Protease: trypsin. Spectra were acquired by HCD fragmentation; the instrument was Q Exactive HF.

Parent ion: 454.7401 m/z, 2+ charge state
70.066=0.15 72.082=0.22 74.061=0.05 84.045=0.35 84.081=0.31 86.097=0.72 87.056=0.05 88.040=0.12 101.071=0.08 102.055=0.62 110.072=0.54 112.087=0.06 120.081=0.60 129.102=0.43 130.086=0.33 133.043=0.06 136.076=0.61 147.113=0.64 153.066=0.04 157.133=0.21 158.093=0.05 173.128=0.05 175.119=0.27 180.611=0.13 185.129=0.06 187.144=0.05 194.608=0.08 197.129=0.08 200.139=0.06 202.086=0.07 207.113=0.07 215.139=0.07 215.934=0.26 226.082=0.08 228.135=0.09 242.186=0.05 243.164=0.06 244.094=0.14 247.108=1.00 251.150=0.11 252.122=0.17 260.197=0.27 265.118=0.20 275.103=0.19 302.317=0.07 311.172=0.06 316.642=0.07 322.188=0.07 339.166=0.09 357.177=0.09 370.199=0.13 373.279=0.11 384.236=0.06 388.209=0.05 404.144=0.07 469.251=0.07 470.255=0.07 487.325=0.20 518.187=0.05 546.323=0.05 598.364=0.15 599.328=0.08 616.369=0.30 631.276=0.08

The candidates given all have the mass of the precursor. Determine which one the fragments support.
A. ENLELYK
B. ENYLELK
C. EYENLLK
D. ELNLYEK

Which one? C, EYENLLK. A count of matched b and y ions gives 3 for A, 3 for B, 5 for C and 3 for D.

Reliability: very strong
Peak assignments:
ion	m/z
y1	147.113
y2	260.197
y3	373.279
y4	487.325
y5	616.369
y1-H2O	129.102
y1-NH3	130.086
y2-H2O	242.186
b2-H2O	275.103
b3-H2O	404.144
b4-H2O	518.187
b5-H2O	631.276
a1	102.055
a2	265.118
int ENL-H2O	339.166
int ENL	357.177
imm E-H2O	84.045
imm K-NH3	84.081
imm L/I	86.097
imm N	87.056
imm Y	136.076